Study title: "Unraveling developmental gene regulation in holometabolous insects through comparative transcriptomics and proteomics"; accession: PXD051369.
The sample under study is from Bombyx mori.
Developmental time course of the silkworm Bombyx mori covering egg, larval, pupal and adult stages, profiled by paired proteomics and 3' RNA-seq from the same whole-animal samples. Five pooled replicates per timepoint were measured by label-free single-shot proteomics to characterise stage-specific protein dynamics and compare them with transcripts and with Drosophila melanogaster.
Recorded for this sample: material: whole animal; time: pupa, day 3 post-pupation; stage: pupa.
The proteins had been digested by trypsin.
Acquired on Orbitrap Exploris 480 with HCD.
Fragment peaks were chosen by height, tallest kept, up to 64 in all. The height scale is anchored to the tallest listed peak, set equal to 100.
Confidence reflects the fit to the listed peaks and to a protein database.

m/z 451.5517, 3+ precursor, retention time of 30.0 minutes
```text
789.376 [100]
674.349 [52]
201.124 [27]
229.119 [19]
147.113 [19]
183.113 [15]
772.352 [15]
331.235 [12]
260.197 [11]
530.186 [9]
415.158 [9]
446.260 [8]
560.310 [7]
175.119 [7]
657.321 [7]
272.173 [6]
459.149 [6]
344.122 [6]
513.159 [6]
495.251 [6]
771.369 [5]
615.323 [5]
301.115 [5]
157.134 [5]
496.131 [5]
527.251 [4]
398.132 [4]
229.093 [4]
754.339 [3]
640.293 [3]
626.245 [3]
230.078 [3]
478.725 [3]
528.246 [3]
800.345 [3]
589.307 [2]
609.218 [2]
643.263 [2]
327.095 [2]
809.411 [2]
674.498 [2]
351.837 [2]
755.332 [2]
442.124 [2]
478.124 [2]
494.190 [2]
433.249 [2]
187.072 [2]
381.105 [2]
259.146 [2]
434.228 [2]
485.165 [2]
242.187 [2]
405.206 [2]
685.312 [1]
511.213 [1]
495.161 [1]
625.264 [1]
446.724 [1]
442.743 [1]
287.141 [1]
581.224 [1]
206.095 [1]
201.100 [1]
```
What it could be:
  EGLPM[+15.9949]GHGGSAAPR (0.90)
Modifications: oxidation on M5
Molecular formula: C55H89N19O19S
Theoretical neutral mass: 1351.6303 Da
Matched intensity: 9%
Bond coverage: 7 of 13
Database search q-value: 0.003
Protein's organism: Bombyx mori
Observed mass: 1351.633 Da
Order taken from the database: E1-G2, G6-H7, G8-A12
Ion assignments: 175.119 is y1; 187.072 is b2; 272.173 is y2; 351.837 is y11+++; 405.206 is y9++; 446.724 is y10-CH4SO++; 478.725 is y10++; 495.251 is y11-CH4SO++; 527.251 is y11++; 615.323 is y7; 809.411 is y9
Likely co-fragmented peptide: LDNNDALK (2+, m/z 451.73): 147.113 is y1; 229.119 is b2; 260.197 is y2; 331.235 is y3; 446.260 is y4; 560.310 is y5; 674.349 is y6; 789.376 is y7